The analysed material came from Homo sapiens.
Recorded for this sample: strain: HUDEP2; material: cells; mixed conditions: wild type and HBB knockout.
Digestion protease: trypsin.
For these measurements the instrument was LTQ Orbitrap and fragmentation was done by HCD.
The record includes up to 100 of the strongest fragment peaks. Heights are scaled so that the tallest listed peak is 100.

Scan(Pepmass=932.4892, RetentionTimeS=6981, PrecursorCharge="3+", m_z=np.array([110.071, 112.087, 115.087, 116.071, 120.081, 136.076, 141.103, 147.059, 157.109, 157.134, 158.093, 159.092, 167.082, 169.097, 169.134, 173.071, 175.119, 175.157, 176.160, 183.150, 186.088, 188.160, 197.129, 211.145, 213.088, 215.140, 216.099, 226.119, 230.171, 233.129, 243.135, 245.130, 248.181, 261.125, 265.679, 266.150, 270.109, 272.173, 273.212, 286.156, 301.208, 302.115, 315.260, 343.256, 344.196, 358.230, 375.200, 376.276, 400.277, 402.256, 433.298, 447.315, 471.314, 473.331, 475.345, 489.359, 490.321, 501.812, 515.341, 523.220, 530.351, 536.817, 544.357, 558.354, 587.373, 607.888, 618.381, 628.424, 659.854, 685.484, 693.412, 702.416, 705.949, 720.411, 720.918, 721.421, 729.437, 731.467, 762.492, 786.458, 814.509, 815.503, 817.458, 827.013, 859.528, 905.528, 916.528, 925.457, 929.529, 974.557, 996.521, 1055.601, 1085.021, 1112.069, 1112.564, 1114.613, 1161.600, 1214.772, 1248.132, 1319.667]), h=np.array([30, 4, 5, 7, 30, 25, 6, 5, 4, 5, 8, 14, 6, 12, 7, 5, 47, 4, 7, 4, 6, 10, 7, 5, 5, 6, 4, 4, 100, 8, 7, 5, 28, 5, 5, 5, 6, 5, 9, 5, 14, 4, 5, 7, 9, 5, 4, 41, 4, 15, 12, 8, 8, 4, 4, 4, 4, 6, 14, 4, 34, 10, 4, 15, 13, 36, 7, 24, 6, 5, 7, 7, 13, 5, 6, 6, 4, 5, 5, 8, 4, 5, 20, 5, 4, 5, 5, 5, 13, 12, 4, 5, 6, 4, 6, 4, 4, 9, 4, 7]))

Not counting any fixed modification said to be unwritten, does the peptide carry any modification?
Yes. Modification(s): a TMT 6/10/11-plex tag on the N-terminus.

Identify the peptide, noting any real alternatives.
(+229.16)-ATILWDNAFSEMDRVPFVVAER (99%)

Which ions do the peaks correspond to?
175.12 is y1, 375.20 is y3, 720.41 is y6, 817.46 is y7, 916.53 is y8, 536.82 is y9++, 659.85 is y11++, 1248.13 is y21++, 301.21 is b1, 402.26 is b2, 515.34 is b3, 628.42 is b4, 814.51 is b5, 929.53 is b6, 1114.61 is b8, 1112.07 is b17++, 1161.60 is b18++, 157.11 is y1-H2O, 158.09 is y1-NH3, 286.16 is y2-H2O, 1055.60 is y9-NH3, 925.46 is y16-NH3++, 273.21 is a1, 344.20 is int(VPF), 112.09 is Imm-R-NH3, 120.08 is Imm-F, 159.09 is Imm-W, 230.17 is whole tag, 1112.56 is b17++ 13C

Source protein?
Signal transducer and activator of transcription 6 (STAT6, P42226), residues 424 to 445.